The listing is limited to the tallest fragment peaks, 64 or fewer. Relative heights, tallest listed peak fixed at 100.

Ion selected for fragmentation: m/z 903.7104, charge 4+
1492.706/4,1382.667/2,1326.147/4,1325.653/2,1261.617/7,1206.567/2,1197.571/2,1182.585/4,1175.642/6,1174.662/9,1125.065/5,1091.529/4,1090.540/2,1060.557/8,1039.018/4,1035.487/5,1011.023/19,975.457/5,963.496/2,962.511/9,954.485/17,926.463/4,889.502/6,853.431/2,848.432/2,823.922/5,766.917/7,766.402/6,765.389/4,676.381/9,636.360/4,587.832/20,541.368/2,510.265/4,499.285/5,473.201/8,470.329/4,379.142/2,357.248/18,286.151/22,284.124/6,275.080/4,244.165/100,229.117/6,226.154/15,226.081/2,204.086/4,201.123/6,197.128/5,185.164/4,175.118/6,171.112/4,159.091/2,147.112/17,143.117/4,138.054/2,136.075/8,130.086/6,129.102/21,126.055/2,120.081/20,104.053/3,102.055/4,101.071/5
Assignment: REPPPVKQELPPYN(deam)GFGLVEDSAQNC(cam)FALIPK
Estimated confidence: 0.99
Next best: none in contention
Elemental formula: C164H251N41O49S | Calculated monoisotopic mass: 3610.8130 Da | Precursor mass error: -0.1 ppm | Share of listed intensity explained: 82% | Bonds covered: 20 of 31 | From protein: EF-hand domain-containing protein 1 (EFHC1, Q5JVL4) | Order not shown by the fragments: R1-E2, P3-V6, K7-L10, P12-Y13, G15-G17, S22-A23
Fragment ions:
| m/z | ion |
|---|---|
| 101.07 | immonium Q |
| 102.06 | immonium E |
| 120.08 | immonium F |
| 129.10 | y1-H2O |
| 130.09 | y1-NH3 |
| 136.08 | immonium Y |
| 143.12 | internal GL-CO |
| 147.11 | y1 |
| 171.11 | internal GL |
| 197.13 | internal PV |
| 201.12 | internal VE-CO |
| 226.15 | y2-H2O |
| 229.12 | internal VE |
| 244.17 | y2 |
| 275.08 | internal NC(cam) |
| 286.15 | b2 |
| 357.25 | y3 |
| 379.14 | internal C(cam)FA |
| 470.33 | y4 |
| 473.20 | internal PPYN(deam) |
| 499.29 | internal KQEL |
| 541.37 | y5 |
| 587.83 | b10 2+ |
| 636.36 | b11 2+ |
| 676.38 | b6 |
| 766.40 | b13 2+ |
| 823.92 | b14 2+ |
| 954.49 | b17 2+ |
| 962.51 | y8 |
| 975.46 | b26 3+ |
| 1011.02 | b18 2+ |
| 1060.56 | b19 2+ |
| 1125.07 | b20 2+ |
| 1174.66 | b10 |
| 1182.59 | b21 2+ |
| 1261.62 | b23 2+ |
| 1325.65 | b24 2+ |
| 1326.15 | b24 2+ isotope |
| 1382.67 | b25 2+ |
| 1492.71 | y13 |

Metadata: The sample is from Homo sapiens. Recorded for this sample: material: ejaculated spermatozoa. The proteins were cleaved with trypsin. Fragmented by HCD.